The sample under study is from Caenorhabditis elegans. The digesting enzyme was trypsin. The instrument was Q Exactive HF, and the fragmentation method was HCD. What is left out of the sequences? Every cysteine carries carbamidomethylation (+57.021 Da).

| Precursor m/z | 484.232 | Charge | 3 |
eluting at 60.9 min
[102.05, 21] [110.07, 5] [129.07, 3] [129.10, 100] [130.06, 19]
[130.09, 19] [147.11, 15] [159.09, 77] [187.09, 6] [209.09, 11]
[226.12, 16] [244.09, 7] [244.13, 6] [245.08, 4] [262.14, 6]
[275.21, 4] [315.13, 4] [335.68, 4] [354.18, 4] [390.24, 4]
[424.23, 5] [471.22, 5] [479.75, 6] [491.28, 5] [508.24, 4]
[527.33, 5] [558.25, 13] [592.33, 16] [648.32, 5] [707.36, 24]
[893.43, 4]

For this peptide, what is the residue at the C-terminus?
Residue: lysine (K).

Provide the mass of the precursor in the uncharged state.
1449.674 Da, the result of (m/z minus 1.00728) times 3.

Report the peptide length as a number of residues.
Length: 13 residues.

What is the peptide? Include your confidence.
DKAGDAWDTTKDK
How sure: very strong
Alternatives: none found

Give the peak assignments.
147.11 = y1 | 262.14 = y2 | 390.24 = y3 | 491.28 = y4 | 592.33 = y5 | 707.36 = y6 | 354.18 = y6(2+) | 893.43 = y7 | 244.13 = b2 | 558.25 = b6 | 129.10 = y1-18 | 130.09 = y1-17 | 226.12 = b2-18 | 129.07 = int(AG) | 244.09 = int(AGD) | 315.13 = int(AGDA) | 159.09 = immonium W

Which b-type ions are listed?
b2 and b6.